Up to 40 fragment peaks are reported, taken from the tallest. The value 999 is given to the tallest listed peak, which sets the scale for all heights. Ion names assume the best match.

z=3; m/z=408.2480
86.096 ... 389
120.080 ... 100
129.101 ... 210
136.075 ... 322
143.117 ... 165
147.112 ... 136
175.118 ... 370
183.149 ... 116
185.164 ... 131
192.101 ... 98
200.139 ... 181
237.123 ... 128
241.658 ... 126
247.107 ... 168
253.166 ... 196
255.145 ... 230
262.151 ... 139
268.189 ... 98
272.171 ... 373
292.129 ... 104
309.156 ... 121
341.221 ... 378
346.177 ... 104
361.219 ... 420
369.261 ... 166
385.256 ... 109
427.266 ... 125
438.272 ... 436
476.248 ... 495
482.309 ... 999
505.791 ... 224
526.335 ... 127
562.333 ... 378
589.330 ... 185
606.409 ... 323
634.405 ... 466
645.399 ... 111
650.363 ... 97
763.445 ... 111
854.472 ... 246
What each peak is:
86.096 → immonium L/I
175.118 → y1
185.164 → a2
262.151 → y2
361.219 → y3
369.261 → b3
476.248 → y4
505.791 → y9^2
562.333 → y10^2
589.330 → y5
606.409 → a6
634.405 → b6
854.472 → y8
Proposed sequence: VLRPPALDVSR (0.99)
PTMs: none; Molecular formula: C54H95N17O15; Theoretical neutral mass: 1221.7194 Da; Precursor error: +2.3 ppm; Bonds covered: 8 of 10; From protein: Uncharacterized protein (TGME49_250820, A0A125YIE5); Residues: 22-32; Organism: Toxoplasma gondii; Measured neutral mass: 1221.722 Da; Order not fixed by the main ion series: P4-A6
Probable second peptide in the scan: AKNLVVDPLPR (3+, m/z 407.92): b2 200.139, y2 272.171, y3 385.256, b4 427.266, y4 482.309, b5 526.335

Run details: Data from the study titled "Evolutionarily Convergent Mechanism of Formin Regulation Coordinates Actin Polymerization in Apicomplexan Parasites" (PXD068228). Sample species: Toxoplasma gondii ME49. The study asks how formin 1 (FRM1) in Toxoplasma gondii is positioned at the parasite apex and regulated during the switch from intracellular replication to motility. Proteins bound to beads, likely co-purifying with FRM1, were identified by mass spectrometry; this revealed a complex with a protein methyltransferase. Sample conditions: strain: ME49; extract: in-gel tryptic digest. Protease for the digest: trypsin. The measurements were made on Orbitrap Eclipse.